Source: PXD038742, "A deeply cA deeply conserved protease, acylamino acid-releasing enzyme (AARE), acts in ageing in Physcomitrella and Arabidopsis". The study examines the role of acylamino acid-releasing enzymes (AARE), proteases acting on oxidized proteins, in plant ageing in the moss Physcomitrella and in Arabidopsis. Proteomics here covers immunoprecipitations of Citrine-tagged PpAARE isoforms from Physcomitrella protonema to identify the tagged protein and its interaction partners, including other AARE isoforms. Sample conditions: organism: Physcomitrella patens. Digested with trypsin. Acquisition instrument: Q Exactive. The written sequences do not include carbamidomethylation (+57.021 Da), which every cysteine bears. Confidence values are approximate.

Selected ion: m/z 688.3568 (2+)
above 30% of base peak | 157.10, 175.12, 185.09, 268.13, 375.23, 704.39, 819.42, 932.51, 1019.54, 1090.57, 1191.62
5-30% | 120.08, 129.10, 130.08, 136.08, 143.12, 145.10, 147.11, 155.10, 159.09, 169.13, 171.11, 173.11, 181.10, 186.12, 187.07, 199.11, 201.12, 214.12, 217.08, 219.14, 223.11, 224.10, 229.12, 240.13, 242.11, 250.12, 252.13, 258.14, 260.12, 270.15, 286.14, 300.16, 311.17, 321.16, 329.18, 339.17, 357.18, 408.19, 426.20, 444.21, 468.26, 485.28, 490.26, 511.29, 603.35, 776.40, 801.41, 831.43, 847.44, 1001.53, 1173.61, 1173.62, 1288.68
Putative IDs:
#1 SPTASIDTLDSLR: near certain
Modifications: none; Chemical formula: C57H98N16O23; Calculated monoisotopic mass: 1374.6991 Da; Precursor error: -0.0 ppm; Intensity explained: 72%; Bond coverage: 11 of 12; Measured neutral mass: 1374.699 Da
Explained peaks:
a_2	157.10
PT-CO internal	171.11
y_1	175.12
PT-H2O internal	181.10
b_2	185.09
PT internal	199.11
SI internal	201.12
DT internal	217.08
ID internal	229.12
TAS-H2O internal	242.11
PTA-H2O internal	252.13
TAS internal	260.12
b_3-H2O	268.13
PTA internal	270.15
b_3	286.14
a_4	329.18
b_4-H2O	339.17
b_4	357.18
y_3	375.23
b_5-H2O	426.20
b_5	444.21
y_4	490.26
y_5	603.35
y_6	704.39
y_7-H2O	801.41
y_7	819.42
y_8	932.51
y_9-H2O	1001.53
y_9	1019.54
y_10	1090.57
y_11-H2O	1173.61
y_11	1191.62
y_12	1288.68